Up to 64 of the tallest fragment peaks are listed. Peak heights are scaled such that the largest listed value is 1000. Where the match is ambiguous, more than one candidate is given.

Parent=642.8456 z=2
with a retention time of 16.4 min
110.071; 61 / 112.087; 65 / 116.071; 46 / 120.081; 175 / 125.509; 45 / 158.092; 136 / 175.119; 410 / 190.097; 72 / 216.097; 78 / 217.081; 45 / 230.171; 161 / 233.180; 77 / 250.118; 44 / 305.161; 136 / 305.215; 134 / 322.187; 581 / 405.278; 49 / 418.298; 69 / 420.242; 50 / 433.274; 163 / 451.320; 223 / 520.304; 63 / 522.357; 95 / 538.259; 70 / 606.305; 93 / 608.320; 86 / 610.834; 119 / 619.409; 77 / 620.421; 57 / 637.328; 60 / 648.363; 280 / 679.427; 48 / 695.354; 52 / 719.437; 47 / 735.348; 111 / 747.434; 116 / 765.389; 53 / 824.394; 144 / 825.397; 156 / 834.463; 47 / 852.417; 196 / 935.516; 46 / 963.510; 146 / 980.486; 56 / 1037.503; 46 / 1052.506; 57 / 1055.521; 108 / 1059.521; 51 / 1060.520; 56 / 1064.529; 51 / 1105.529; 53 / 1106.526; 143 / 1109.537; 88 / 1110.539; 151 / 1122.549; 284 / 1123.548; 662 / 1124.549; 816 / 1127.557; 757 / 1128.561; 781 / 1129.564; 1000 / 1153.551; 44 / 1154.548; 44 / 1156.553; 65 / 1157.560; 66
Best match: [TMTpro]-QSQVSEFR
Confidence: 99%
Elemental formula: C49[13C]7H90N14[15N]2O18; Theoretical neutral mass: 1283.6795 Da; Precursor error: -2.2 ppm; Share of listed intensity explained: 29%; Bonds covered: 7 of 7; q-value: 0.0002; Protein's organism: Homo sapiens
Ions assigned: 175.119 is y1, 322.187 is y2, 538.259 is y4, 637.328 is y5, 765.389 is y6, 852.417 is y7, 433.274 is b1, 520.304 is b2, 648.363 is b3, 747.434 is b4, 834.463 is b5, 963.510 is b6, 158.092 is y1-NH3, 305.161 is y2-NH3, 405.278 is a1, 719.437 is a4, 935.516 is a6, 112.087 is immonium R-NH3, 120.081 is immonium F, 305.215 is tag ion

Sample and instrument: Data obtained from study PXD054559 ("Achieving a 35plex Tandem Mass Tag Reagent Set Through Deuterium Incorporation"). This one is from Homo sapiens. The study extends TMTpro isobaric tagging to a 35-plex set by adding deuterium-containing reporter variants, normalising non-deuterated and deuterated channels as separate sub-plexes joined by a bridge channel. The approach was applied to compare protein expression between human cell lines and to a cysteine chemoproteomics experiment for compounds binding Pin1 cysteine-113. Sample details: material: cells. The protease here was trypsin. The spectra were recorded with HCD fragmentation.